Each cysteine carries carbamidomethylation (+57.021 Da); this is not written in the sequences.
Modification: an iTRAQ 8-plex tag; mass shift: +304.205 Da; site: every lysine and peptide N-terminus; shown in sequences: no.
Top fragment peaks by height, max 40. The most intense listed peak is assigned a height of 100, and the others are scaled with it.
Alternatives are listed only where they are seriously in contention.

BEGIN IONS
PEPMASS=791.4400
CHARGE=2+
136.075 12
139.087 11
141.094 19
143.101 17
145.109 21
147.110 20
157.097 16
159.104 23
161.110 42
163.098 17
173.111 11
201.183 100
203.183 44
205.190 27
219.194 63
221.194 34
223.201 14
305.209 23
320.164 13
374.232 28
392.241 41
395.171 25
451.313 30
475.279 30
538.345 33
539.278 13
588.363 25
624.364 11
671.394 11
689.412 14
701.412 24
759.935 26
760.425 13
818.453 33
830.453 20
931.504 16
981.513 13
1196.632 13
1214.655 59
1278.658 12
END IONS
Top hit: SM[Oxidation]LTQYSK
Est. probability: 98%
Runners-up: -
PTMs: oxidation on M2
Chemical formula: C55[13C]14H116N16[15N]2O21S
Intensity explained: 25%
Backbone bonds with an ion: 5 of 7
Protein: Large ribosomal subunit protein uL10-like insertion domain-containing protein (PHATRDRAFT_30660, B7GBL1)
Position in protein: 17-24
Neutral mass: 1580.865 Da
Ions assigned: y(1) at 451.313, y(2) at 538.345, y(3) at 701.412, b(1) at 392.241, b(2) at 539.278, b(2)-CH4SO at 475.279, b(3)-CH4SO at 588.363, b(4)-CH4SO at 689.412, a(3) at 624.364, imm Y at 136.075, intact tag at 305.209

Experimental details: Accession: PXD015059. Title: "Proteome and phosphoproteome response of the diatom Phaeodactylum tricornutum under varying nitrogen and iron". The sample originates from Phaeodactylum tricornutum. Recorded for this sample: material: cells. Proteolysis: trypsin. Mass spectrometer: LTQ Orbitrap Velos.